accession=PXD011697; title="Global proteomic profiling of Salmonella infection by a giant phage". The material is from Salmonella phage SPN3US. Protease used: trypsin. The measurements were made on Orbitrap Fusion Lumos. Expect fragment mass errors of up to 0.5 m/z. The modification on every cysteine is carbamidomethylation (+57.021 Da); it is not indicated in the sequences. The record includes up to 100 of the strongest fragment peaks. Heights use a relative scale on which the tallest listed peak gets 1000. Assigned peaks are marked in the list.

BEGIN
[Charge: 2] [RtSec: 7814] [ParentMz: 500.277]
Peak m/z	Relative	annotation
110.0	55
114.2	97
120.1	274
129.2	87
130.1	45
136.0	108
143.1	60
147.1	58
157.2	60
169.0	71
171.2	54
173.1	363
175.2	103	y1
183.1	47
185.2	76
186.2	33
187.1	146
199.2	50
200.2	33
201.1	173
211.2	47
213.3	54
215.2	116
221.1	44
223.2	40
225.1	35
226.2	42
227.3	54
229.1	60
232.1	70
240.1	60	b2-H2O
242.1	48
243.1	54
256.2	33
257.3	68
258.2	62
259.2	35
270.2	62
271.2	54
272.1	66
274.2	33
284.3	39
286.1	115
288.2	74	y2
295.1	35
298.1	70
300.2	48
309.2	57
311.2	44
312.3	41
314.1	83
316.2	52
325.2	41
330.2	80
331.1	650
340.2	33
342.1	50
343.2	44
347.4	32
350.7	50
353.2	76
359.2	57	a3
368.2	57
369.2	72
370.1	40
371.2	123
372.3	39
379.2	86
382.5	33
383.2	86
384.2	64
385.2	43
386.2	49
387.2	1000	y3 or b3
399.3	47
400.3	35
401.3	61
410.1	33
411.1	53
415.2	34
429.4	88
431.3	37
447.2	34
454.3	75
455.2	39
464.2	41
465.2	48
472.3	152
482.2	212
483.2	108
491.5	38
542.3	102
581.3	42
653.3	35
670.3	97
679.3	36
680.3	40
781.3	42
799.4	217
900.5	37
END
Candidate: EKEEPVIR
Estimated confidence: speculative
Lower-ranked matches: IIASDEPVR - speculative; EKEEVPIR - speculative
Precursor neutral mass: 998.539 Da